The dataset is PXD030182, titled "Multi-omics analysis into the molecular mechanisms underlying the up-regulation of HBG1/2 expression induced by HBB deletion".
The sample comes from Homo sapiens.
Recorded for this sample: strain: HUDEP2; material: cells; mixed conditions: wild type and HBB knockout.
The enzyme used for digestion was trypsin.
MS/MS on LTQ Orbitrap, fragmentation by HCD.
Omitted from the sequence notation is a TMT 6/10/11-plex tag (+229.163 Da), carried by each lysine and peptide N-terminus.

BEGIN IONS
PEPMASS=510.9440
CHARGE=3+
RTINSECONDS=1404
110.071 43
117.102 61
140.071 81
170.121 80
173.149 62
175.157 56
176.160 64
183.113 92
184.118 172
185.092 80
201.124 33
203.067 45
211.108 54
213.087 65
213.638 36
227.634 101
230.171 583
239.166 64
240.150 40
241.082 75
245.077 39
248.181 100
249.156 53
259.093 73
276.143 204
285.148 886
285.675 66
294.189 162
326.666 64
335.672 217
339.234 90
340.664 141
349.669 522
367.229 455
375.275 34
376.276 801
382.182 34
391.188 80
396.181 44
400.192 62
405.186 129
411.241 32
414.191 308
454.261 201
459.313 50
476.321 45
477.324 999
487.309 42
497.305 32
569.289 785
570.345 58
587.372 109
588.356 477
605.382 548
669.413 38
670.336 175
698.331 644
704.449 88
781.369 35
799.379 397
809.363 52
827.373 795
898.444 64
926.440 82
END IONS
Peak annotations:
* 376.28 = y1 +K
* 477.32 = y2 +T
* 239.17 = y2^2
* 605.38 = y3 +Q
* 704.45 = y4 +V
* 367.23 = b1 +H
* 184.12 = b1^2
* 454.26 = b2 +S
* 227.63 = b2^2
* 569.29 = b3 +D
* 285.15 = b3^2
* 698.33 = b4 +E
* 349.67 = b4^2
* 827.37 = b5 +E
* 414.19 = b5^2
* 926.44 = b6 +V
* 459.31 = y2-18
* 587.37 = y3-18
* 588.36 = y3-17
* 294.19 = y3-18^2
* 276.14 = b3-18^2
* 340.66 = b4-18^2
* 809.36 = b5-18
* 405.19 = b5-18^2
* 339.23 = a1
* 670.34 = a4
* 799.38 = a5
* 898.44 = a6
* 203.07 = internal-SD
* 241.08 = internal-EE-18
* 245.08 = internal-DE
* 259.09 = internal-EE
* 110.07 = imm. H
* 230.17 = intact tag
Interpretation: HSDEEVQTK
Certainty: 0.99
Runners-up: none
Chemical formula: C59[13C]8H109N15[15N]2O23
Precursor error: +0.7 ppm
Bond coverage: 8 of 8
Protein: Nipped-B-like protein (NIPBL, Q6KC79)
Position in protein: 2183-2191
Organism: Homo sapiens